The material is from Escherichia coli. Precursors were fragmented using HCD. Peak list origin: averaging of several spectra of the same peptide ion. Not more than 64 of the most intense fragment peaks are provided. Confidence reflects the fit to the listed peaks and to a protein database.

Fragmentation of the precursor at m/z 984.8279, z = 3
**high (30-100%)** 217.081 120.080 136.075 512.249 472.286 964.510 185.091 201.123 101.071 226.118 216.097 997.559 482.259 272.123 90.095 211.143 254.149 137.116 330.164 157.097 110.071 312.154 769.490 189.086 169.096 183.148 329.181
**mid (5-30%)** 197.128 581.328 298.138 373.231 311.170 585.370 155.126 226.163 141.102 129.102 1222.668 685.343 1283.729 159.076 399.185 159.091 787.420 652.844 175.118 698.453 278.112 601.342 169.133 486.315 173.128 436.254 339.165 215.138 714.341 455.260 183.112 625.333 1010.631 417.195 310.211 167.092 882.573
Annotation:
m/z 120.08: immonium F
m/z 964.51: y8+
m/z 254.15: b3-H2O+
m/z 137.12: y1-H2O+
m/z 110.07: immonium H
m/z 155.13: y1+
m/z 159.08: b2+
Top candidate: ASLASPAEVDELTGC(cam)VFGAIPPFSFHPK(+8) 60%; else something else 40%